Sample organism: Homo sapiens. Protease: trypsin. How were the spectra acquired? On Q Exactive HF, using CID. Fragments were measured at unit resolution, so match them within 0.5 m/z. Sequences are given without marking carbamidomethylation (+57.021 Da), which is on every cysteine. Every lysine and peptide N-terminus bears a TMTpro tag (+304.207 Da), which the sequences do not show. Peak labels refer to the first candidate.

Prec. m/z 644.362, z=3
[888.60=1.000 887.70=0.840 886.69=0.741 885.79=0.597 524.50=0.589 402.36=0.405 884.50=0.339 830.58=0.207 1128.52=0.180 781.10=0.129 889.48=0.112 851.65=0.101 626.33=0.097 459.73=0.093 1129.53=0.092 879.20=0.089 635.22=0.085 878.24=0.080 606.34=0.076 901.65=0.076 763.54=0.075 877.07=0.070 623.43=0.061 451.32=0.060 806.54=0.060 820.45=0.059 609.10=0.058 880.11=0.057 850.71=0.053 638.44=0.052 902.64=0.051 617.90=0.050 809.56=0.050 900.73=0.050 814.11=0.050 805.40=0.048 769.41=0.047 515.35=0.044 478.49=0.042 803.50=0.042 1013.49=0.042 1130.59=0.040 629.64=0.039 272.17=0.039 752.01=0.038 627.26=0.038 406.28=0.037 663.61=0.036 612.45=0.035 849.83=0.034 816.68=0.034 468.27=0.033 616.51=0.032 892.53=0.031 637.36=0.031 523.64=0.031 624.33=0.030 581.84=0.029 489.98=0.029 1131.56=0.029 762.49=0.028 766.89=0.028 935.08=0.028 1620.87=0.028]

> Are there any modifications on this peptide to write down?
Nope.

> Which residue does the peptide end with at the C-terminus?
It is arginine (R).

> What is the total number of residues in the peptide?
Residue count: 11.

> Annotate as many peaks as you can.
[(272.17, "y2"), (402.36, "y4++"), (406.28, "b1"), (459.73, "y5++"), (524.50, "y6++"), (581.84, "y7++"), (606.34, "b3"), (663.61, "y8++"), (763.54, "y10++"), (769.41, "b4"), (781.10, "b8++"), (803.50, "y4"), (830.58, "b9++"), (879.20, "b10++"), (884.50, "b5"), (1013.49, "b6"), (1128.52, "b7"), (1129.53, "b7 iso1")]

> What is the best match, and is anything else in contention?
  TSLYDEDKVPR [0.99]

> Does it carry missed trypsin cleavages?
Missed sites: 1, after K8.

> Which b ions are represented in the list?
b1, b3, b4, b5, b6, b7, b8, b9 and b10.